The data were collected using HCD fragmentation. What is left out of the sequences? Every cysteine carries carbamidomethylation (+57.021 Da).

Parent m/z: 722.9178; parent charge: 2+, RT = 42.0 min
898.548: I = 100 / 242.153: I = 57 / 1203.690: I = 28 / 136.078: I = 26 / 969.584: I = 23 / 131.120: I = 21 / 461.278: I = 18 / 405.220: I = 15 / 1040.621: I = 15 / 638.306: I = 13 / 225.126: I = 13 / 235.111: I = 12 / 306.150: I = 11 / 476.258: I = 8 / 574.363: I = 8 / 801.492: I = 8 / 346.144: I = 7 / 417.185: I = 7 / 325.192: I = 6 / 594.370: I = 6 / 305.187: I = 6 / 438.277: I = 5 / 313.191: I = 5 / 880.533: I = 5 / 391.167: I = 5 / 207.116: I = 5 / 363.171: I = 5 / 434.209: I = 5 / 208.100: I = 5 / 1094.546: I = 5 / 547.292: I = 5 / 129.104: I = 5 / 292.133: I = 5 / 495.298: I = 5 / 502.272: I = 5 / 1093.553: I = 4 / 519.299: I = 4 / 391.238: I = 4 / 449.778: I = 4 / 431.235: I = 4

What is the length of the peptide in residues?
The peptide is 15 residues long.

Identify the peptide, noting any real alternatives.
LQYAAPGGLIGVGTK - 0.99

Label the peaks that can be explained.
129.104	y1-18
136.078	immonium Y
207.116	YA-28 internal
225.126	b2-17
235.111	YA internal
242.153	b2
292.133	QY internal
305.187	y3
306.150	YAA internal
325.192	PGGL internal
363.171	QYA internal
405.220	b3
434.209	QYAA internal
438.277	PGGLI internal
449.778	y10^2
461.278	y5
476.258	b4
495.298	PGGLIG internal
519.299	a5
547.292	b5
574.363	y6
801.492	y9
880.533	y10-18
898.548	y10
969.584	y11
1040.621	y12
1203.690	y13